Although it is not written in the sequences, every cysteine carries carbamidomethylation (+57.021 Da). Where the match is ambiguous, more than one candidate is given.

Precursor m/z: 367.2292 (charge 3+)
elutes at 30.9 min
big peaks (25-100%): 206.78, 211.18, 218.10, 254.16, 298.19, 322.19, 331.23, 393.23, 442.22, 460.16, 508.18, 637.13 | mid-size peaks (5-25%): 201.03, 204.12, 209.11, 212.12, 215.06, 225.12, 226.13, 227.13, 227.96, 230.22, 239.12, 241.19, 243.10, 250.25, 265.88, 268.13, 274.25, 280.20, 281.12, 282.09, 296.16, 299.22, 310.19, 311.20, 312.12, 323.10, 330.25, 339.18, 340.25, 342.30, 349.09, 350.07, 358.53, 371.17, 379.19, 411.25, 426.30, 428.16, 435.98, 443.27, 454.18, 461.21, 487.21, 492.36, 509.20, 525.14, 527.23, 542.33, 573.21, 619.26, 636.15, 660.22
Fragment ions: 218.10 = y_2 +AK, 331.23 = y_3 +I, 460.16 = y_4 +E, 573.21 = y_5 +L, 660.22 = y_6 +S, 435.98 = y_8^2 +PI, 230.22 = b_2 +TK, 527.23 = b_5 +PIS, 442.22 = b_8^2 or y_4-H2O, 461.21 = y_4 M+1
Peptide call: TKPISLEIAK
P(correct): 0.99
Modified residues: none; Chemical formula: C50H90N12O15; Matched intensity: 21%; Source protein: 4'-phosphopantetheinyl transferase Sfp (sfp, P39135); Organism: Bacillus subtilis; Observed mass: 1098.666 Da

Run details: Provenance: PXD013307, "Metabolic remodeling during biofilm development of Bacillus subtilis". Source species: Bacillus subtilis subsp. subtilis NCIB 3610 = ATCC 6051 = DSM 10. Recorded for this sample: strain: NCIB 3610; material: pellicle biofilm cells; time: 32 h. Proteolysis was carried out with trypsin. Fragmentation was carried out by HCD. Fragment masses are of low resolution, good to about 0.5 m/z.